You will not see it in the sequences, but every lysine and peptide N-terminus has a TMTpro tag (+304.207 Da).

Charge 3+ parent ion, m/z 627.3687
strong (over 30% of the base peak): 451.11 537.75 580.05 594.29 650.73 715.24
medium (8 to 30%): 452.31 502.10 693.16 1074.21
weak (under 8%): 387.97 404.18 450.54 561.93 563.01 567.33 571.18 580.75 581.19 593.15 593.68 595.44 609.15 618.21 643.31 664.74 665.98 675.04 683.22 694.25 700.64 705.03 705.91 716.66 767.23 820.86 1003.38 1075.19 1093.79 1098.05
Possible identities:
1. VQEQDVAILEK (high, 99%)
Modified residues: only the fixed ones
Mass error: -3.7 ppm
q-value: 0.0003
Observed mass: 1879.084 Da
Peaks accounted for: b1 (404.18); y1 (451.11); b6^2+ (502.10); b7^2+ (537.75); y2 (580.05); b8^2+ (594.29); b9^2+ (650.73); y3 (693.16); y3 13C (694.25); b10^2+ (715.24); b6 (1003.38); b7 (1074.21); b7 13C (1075.19)

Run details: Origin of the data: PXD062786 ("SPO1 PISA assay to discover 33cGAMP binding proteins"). Taxonomy: Bacillus phage SPO1. Enzyme used for proteolysis: trypsin. Instrument: Orbitrap Eclipse, CID. Fragment m/z values are accurate only to about 0.5.